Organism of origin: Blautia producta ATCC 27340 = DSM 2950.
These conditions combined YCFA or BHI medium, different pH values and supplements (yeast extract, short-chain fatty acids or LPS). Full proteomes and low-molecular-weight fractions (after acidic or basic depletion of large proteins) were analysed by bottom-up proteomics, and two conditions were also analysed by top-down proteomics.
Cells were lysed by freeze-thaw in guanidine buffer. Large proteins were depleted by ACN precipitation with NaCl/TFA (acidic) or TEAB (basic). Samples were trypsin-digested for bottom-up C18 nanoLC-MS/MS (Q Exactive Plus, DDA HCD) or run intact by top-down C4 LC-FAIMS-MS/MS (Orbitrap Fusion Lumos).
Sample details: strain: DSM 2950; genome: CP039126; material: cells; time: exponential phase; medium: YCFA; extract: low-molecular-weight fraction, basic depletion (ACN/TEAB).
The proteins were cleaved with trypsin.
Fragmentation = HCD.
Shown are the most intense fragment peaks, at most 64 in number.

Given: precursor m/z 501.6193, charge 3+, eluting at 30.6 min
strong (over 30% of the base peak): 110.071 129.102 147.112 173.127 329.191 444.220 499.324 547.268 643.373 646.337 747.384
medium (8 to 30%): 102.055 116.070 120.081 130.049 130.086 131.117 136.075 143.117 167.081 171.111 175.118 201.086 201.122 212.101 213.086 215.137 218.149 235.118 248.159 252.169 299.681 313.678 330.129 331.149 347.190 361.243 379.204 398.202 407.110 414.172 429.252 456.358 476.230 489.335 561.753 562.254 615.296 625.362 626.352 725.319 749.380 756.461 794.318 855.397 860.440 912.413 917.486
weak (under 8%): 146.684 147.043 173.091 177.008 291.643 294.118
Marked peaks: [(147.112, "y1"), (218.149, "y2"), (347.190, "y3"), (476.230, "y4"), (547.268, "y5"), (646.337, "y6"), (747.384, "y7"), (917.486, "y9"), (643.373, "b6"), (756.461, "b7"), (429.252, "b8^2"), (129.102, "y1-H2O"), (130.086, "y1-NH3"), (201.122, "y2-NH3"), (625.362, "b6-H2O"), (626.352, "b6-NH3"), (313.678, "b6-NH3^2"), (330.129, "internal AEE"), (102.055, "imm. E")]
Possible sequences: {"KLTKN[+0.9840]GITVAEEAK": "likely, 70%", "anything else": "long shot, 30%"}
Neutral mass: 1501.836 Da